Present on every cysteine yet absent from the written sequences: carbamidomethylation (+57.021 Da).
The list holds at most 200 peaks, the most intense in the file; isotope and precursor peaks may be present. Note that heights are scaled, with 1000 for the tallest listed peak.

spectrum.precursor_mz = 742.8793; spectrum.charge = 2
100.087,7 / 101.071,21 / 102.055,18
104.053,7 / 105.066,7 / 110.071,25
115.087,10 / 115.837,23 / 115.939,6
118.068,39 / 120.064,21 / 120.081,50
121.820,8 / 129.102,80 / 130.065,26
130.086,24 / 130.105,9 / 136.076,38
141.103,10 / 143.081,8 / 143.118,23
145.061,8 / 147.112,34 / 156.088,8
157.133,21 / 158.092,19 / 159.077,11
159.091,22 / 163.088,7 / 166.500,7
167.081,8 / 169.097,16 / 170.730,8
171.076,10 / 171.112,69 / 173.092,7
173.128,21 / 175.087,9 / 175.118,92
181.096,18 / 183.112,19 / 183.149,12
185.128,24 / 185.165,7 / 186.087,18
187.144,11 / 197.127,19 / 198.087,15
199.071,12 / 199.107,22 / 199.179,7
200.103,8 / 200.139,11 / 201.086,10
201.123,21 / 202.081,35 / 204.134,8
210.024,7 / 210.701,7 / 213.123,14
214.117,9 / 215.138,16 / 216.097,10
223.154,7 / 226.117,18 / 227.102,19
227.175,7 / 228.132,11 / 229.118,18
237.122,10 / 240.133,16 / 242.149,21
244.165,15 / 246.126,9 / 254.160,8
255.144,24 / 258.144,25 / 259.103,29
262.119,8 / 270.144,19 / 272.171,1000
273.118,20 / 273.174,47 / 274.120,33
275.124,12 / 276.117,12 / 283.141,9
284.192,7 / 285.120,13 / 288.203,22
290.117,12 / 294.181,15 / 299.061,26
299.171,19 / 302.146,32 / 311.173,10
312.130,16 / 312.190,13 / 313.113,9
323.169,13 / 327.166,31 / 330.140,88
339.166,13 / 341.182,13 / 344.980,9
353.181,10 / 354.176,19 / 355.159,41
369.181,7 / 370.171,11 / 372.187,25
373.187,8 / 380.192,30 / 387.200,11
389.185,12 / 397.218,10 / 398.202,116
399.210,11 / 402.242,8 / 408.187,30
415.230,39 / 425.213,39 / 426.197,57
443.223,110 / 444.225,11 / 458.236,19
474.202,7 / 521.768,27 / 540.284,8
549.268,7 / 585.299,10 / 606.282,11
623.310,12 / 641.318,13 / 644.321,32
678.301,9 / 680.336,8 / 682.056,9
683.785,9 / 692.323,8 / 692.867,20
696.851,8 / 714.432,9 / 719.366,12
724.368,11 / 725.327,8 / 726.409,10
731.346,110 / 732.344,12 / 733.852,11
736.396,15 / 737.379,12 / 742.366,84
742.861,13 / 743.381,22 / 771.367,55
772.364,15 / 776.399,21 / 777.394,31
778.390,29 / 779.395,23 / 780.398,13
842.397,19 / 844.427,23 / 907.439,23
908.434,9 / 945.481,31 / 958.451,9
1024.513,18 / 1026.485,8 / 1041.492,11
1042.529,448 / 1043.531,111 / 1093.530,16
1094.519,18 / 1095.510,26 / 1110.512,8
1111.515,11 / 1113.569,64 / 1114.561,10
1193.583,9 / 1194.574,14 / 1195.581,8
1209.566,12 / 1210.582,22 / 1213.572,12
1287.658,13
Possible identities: {"LGSNAPTISWADPR": "almost certain"}
Mods: none | Formula: C65H101N19O21 | Calculated mass: 1483.7419 Da | Precursor mass error: +1.4 ppm | Bond coverage: 12 of 13 | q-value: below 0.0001 | Stretches of unproven order: L1-G2
Peaks accounted for: internal-AP-CO 141.103; a2 143.118; internal-GS 145.061; y1-NH3 158.092; immonium W 159.091; internal-AP 169.097; b2 171.112; internal-IS-CO 173.128; y1 175.118; internal-PT-H2O 181.096; internal-IS-H2O 183.112; internal-NA 186.087; internal-TI-CO 187.144; internal-TI-H2O 197.127; internal-PT 199.107; internal-IS 201.123; internal-SN 202.081; internal-TI 215.138; b3-H2O 240.133; y2-H2O 254.160; y2-NH3 255.144; b3 258.144; internal-GSN 259.103; internal-APT 270.144; y2 272.171; internal-SNA 273.118; y2 M+1 273.174; internal-SW 274.120; internal-SW M+1 275.124; internal-NAP 283.141; internal-PTI-H2O 294.181; internal-PTI 312.190; internal-GSNA 330.140; b4-H2O 354.176; b4-NH3 355.159; y3-NH3 370.171; b4 372.187; b4 M+1 373.187; y3 387.200; a5 415.230; b5-H2O 425.213; b5-NH3 426.197; b5 443.223; b5 M+1 444.225; y4 458.236; y9²⁺ 521.768; internal-PTISW 585.299; b7-H2O 623.310; b7 641.318; y5 644.321; y6 731.346; y6 M+1 732.344; b8-H2O 736.396; b8-NH3 737.379; y7 844.427; y8 945.481; y9-H2O 1024.513; y9 1042.529; y9 M+1 1043.531; y10 1113.569; y11-NH3 1210.582; b12 1213.572

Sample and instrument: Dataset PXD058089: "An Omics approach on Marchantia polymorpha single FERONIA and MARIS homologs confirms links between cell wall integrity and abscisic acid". Organism: Marchantia polymorpha. Sample details: run type: fraction series; material: thallus with rhizoids; pooled conditions: Tak-1, Tak-2, Mpfer-1, Mpmri-1; extract: strong cation exchange fractionation; fraction: SCX fraction 8. Digestion was done with trypsin. Mass spectrometer: Q Exactive Plus. Fragmentation method: HCD.